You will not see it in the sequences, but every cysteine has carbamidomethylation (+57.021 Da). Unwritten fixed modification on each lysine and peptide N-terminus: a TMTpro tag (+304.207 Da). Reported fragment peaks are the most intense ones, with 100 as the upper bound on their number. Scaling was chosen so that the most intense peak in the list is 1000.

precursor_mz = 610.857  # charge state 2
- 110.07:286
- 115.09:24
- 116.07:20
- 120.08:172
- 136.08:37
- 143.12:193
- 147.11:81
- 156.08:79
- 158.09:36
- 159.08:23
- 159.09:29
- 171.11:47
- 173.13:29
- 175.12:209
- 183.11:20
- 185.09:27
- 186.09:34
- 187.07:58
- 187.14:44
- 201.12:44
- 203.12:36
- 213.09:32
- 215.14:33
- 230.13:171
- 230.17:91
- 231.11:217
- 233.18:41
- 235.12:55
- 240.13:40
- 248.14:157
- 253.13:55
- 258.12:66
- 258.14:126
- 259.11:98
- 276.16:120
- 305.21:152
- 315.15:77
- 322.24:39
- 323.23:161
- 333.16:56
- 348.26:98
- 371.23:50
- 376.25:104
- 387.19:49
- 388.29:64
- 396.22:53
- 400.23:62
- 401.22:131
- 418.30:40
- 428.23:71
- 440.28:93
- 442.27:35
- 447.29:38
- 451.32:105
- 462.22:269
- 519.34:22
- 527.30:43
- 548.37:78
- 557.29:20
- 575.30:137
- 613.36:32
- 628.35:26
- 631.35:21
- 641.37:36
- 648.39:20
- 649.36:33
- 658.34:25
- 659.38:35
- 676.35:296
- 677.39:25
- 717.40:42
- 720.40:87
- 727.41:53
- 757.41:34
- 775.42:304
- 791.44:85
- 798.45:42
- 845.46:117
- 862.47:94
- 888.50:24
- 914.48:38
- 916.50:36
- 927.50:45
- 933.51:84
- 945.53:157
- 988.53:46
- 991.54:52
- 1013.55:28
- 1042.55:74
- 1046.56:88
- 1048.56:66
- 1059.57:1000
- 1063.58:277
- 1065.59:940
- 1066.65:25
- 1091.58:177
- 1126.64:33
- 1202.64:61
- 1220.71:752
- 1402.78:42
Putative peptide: AWSAAAALR (prob. 90%)
Modifications: only the fixed ones
Formula: C49[13C]7H90N14[15N]2O14
Calculated monoisotopic mass: 1219.6998 Da
Cleavages seen: 8 of 8
Protein: Adenylyltransferase and sulfurtransferase MOCS3 (Mocs3, A0ABK0L1R3)
Protein's organism: Rattus norvegicus
Neutral mass: 1219.699 Da
Residues whose order the peaks leave open: none
Peak annotations: 158.09 y1-NH3, 159.09 imm(W), 175.12 y1, 305.21 intact tag, 348.26 a1, 376.25 b1, 631.35 b3-H2O, 641.37 y7-H2O, 649.36 b3, 659.38 y7, 720.40 b4, 791.44 b5, 845.46 y8, 862.47 b6, 933.51 b7, 1220.71 precursor

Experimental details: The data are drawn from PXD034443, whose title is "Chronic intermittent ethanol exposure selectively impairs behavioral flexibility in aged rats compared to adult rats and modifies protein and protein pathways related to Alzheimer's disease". The sample was sourced from Rattus norvegicus. The sample: material: hippocampus; time: young adult (8 weeks old at start); tmt mix: ethanol gavage and water gavage rats; fraction: 12. Enzymatic digestion was performed using trypsin. These spectra were measured on Q Exactive HF.